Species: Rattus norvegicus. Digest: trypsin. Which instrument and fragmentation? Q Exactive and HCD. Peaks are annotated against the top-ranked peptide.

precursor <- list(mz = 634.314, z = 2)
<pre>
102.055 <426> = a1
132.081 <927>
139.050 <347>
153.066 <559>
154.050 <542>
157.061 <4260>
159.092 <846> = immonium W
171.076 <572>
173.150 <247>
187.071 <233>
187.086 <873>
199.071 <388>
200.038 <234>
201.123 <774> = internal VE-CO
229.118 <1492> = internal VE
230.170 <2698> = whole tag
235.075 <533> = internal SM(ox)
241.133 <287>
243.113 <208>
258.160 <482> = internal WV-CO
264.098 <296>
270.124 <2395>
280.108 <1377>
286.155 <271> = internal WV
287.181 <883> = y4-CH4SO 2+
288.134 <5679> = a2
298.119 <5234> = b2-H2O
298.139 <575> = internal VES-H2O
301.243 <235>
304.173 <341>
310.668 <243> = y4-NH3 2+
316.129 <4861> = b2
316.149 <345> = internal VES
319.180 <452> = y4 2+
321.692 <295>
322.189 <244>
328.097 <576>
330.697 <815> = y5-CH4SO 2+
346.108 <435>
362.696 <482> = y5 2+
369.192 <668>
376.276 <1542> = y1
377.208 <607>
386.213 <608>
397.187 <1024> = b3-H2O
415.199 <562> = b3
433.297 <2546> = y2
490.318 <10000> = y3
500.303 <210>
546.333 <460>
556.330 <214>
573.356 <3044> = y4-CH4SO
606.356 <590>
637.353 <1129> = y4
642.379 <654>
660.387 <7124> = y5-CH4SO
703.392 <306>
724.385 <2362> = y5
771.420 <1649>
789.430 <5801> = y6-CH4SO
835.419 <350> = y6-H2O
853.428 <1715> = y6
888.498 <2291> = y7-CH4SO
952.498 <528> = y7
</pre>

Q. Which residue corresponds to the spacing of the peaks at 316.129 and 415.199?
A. The gap is 99.070, which matches valine (V), residue mass 99.068.

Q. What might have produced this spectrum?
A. EWVESM(ox)GGK(tmt)
Assignment confidence: almost certain

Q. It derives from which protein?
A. Hsc70-interacting protein (St13, P50503), residues 33 to 41 (other genes whose proteins hold it: 1).